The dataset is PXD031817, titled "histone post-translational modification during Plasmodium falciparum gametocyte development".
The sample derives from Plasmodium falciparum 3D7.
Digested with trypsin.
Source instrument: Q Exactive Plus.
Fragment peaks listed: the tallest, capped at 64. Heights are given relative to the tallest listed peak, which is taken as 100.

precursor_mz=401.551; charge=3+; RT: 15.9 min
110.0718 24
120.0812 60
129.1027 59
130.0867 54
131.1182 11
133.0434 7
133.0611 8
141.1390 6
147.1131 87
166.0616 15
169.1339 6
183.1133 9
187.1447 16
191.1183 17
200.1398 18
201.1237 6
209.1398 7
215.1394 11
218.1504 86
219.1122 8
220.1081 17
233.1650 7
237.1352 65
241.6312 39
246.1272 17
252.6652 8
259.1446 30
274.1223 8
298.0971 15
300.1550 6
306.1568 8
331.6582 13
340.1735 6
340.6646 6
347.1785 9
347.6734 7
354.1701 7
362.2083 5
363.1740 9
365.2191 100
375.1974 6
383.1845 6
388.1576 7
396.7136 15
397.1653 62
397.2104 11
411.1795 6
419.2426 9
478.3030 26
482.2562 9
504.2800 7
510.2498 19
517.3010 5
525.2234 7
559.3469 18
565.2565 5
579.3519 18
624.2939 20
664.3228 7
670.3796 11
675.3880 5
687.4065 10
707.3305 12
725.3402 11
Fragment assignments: 147.1131 (y1 +K); 218.1504 (y2 +A); 365.2191 (y3 +F); 183.1133 (y3²⁺); 478.3030 (y4 +L); 579.3519 (y5 +T); 237.1352 (b2 +VH); 397.1653 (b3 +C(cam)); 510.2498 (b4 +L); 624.2939 (b5 +N); 725.3402 (b6 +T); 363.1740 (b6²⁺); 129.1027 (y1-H2O); 130.0867 (y1-NH3); 200.1398 (y2-H2O); 201.1237 (y2-NH3); 675.3880 (y6-H2O); 707.3305 (b6-H2O); 354.1701 (b6-H2O²⁺); 209.1398 (a2); 482.2562 (a4); 187.1447 (internal TL-CO); 191.1183 (internal FA-CO); 215.1394 (internal TL); 219.1122 (internal FA); 246.1272 (internal C(cam)L-CO); 274.1223 (internal C(cam)L); 298.0971 (internal HC(cam)); 362.2083 (internal TLF); 411.1795 (internal HC(cam)L); 525.2234 (internal HC(cam)LN); 110.0718 (H immonium); 120.0812 (F immonium); 133.0434 (C(cam) immonium)
Assignment: VHC(cam)LNTLFAK (confidence 99%)
Formula: C54H87N15O14S
Intensity explained: 74%
Bond coverage: 8 of 9
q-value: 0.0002
Protein match: RNA helicase (PF3D7_0320800, O97285)